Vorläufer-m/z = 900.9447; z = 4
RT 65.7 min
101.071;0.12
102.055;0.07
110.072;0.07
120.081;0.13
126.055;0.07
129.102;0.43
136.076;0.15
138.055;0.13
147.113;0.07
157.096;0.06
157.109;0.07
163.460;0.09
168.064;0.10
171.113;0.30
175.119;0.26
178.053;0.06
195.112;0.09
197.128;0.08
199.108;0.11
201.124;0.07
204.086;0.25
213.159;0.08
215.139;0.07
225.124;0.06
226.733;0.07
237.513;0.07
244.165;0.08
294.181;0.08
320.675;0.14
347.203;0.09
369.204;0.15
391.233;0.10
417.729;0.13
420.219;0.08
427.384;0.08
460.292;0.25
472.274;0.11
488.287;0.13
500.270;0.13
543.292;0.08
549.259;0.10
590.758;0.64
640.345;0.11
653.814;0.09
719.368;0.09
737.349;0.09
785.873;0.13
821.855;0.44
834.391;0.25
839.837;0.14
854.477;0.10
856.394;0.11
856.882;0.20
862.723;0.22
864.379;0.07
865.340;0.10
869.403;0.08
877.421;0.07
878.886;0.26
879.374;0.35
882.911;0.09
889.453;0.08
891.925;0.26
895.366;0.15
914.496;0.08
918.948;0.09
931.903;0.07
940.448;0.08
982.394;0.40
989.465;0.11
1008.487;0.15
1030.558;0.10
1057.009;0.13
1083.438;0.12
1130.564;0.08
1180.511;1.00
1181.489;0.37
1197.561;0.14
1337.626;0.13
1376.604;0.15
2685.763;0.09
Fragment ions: 175.119 (y1); 420.219 (y4); 549.259 (y5); 895.366 (y9); 982.394 (y10); 1083.438 (y11); 1180.511 (y12); 590.758 (y12^2); 1376.604 (y14); 737.349 (y15^2); 785.873 (y16^2); 834.391 (y17^2); 882.911 (y18^2); 1008.487 (y21^2); 1057.009 (y22^2); 500.270 (b5); 1197.561 (b14); 157.109 (y1-H2O); 225.124 (b2-H2O); 102.055 (a1); 215.139 (a2); 472.274 (a5); 294.181 (internal PPV); 391.233 (internal PPPV); 488.287 (internal PPPPV); 543.292 (internal PPPPPG)
ID: ELSGLPSGPSAGSGPPPPPPGPPPPPVPTSSGSDESASR [0.90]
PTMs: none
Formula: C156H242N42O56
Precursor mass error: +3.2 ppm
Taxon: Sus scrofa
Observed mass: 3599.750 Da

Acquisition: The specimen is from Sus scrofa domesticus. The digesting enzyme was trypsin. Tandem mass spectra were obtained on Q Exactive.